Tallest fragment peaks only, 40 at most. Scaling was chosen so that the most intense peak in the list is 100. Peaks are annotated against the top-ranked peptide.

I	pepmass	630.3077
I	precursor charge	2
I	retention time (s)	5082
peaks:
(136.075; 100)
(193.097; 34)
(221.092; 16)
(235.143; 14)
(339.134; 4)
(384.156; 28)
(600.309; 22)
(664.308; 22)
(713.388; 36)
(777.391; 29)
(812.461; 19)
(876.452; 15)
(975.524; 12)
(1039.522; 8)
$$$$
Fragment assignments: 664.308 = y_5, 777.391 = y_6, 876.452 = y_7, 1039.522 = y_8, 221.092 = b_2, 384.156 = b_3, 600.309 = y_5-CH4SO, 713.388 = y_6-CH4SO, 812.461 = y_7-CH4SO, 975.524 = y_8-CH4SO, 193.097 = a_2, 136.075 = Y immonium
Proposed peptide: GYYVLNDM[Oxidation]LR, 0.90
Modified residues: oxidation on M8
Chemical formula: C56H86N14O17S
Calculated monoisotopic mass: 1258.6016 Da
Matched intensity: 95%
Bond coverage: 4 of 9
Source protein: NTF2 domain-containing protein (CHLRE_02g092400v5, A0A2K3E1D1)
Taxon: Chlamydomonas reinhardtii
Order not shown by the fragments: G1-Y2, N6-R10

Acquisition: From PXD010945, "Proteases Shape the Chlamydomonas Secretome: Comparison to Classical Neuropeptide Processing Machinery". The material is from Chlamydomonas reinhardtii. Conditions of this sample: material: soluble secretome of mating gametes; extract: SDS-PAGE gel slice, tryptic digest. For digestion, trypsin was used. Spectra were acquired on Orbitrap Fusion.